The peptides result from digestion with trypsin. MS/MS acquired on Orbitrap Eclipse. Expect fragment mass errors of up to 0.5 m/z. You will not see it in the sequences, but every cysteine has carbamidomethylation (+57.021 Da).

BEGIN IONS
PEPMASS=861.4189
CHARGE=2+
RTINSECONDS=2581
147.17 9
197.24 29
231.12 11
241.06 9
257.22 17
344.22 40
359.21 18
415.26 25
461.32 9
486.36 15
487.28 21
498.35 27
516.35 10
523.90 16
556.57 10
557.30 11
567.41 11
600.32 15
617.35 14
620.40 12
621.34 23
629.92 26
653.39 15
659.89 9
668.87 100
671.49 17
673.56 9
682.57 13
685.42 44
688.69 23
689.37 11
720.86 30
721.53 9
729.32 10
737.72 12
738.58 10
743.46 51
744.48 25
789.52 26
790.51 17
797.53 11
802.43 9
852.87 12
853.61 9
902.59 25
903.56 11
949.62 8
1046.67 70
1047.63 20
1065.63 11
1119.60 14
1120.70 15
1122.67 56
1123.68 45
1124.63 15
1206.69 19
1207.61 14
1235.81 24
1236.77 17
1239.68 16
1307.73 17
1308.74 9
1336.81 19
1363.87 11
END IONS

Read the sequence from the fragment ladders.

Neutral mass 1720.823 Da (precursor m/z 861.4189, 2+).

Starting from water plus a proton (19.018), the y series reads from the C-terminus:
y? 486.36: +467.34 = a gap that this step does not resolve
y? 617.35: +130.99 = M
y? 688.69: +71.34 = A
y? 789.52: +100.83 = T
y? 902.59: +113.07 = L/I
y? 1065.63: +163.04 = Y
y? 1122.67: +57.04 = G
y? 1235.81: +113.14 = L/I
y? 1363.87: +128.06 = K/Q
The last y ion falls 357.96 short of MH+, which corresponds to a gap that this step does not resolve

b ions read from the N-terminal end; the starting point is a proton (1.007):
b2 231.12: +230.11 = a gap, perhaps D + D, or E + T, or M + V
b3 359.21: +128.09 = K/Q
b4 487.28: +128.07 = K/Q

Reading, N- to C-terminus: [gap 230.11](K/Q)(K/Q)LGYLTAM[gap 467.34] (unresolved stretches are given as masses). L = Leu or Ile.

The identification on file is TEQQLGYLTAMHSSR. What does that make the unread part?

Gap 230.11 -> TE (230.090)
Gap 467.34 -> HSSR (467.224)
The peptide's calculated mass is 1720.820 Da.

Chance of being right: 99%
Annotation: 486.36 [y4]; 617.35 [y5]; 688.69 [y6]; 789.52 [y7]; 902.59 [y8]; 1065.63 [y9]; 1122.67 [y10]; 1235.81 [y11]; 1363.87 [y12]; 682.57 [y12++]; 231.12 [b2]; 359.21 [b3]; 487.28 [b4]; 671.49 [y6-NH3]; 802.43 [b7-H2O]; 600.32 [b5 or y5-NH3]; 852.87 [precursor-H2O++]; 790.51 [y7 M+1]; 903.56 [y8 M+1]; 1123.68 [y10 M+1]